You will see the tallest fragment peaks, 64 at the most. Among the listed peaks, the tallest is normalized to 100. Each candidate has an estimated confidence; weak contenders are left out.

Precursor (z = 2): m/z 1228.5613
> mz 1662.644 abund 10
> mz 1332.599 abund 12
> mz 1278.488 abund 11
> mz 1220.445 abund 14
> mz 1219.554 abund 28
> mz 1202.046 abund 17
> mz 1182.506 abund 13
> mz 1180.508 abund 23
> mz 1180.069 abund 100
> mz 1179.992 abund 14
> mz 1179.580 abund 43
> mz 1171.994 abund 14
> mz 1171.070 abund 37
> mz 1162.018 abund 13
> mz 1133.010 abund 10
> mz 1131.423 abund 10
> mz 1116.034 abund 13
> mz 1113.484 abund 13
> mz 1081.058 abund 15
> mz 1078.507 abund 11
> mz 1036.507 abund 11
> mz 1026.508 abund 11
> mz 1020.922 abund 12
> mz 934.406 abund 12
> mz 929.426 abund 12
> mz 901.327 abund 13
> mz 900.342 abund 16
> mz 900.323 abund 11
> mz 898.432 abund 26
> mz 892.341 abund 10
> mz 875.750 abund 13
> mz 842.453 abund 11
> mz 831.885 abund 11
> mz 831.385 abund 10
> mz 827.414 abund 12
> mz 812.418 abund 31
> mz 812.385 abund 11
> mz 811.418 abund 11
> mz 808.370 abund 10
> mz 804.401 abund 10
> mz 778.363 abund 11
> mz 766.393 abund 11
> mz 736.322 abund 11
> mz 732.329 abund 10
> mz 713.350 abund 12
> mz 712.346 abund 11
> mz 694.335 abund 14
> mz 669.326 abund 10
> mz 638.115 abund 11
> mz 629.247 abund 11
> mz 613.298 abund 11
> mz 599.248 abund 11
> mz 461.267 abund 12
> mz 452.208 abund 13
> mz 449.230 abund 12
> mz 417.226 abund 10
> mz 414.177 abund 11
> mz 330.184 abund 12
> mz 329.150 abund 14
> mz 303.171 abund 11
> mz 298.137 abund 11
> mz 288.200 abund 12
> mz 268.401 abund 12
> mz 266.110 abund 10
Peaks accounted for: 929.426 (y18++); 712.346 (b7); 811.418 (b8 +V); 898.432 (b9 +S); 1026.508 (b11 +GA); 694.335 (b7-H2O); 831.385 (b18-H2O++); 1179.580 (precursor-H3PO4++); 1219.554 (precursor-H2O++); 831.885 (b18-H2O++ M+1)
Interpretation: HGSMVSLVSGASGYSATSTSS[+79.9663]FKK 10%; HGSMVSLVSGASGYSATS[+79.9663]TSSFKK 10%; HGSMVSLVSGASGYS[+79.9663]ATSTSSFKK 10%; HGSMVSLVSGAS[+79.9663]GYSATSTSSFKK 10%
Same sequence; the site is what is uncertain.

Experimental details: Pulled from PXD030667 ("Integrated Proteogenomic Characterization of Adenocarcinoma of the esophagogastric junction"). Source organism: Homo sapiens. Digestion was done with trypsin. Spectrometer: autoflex.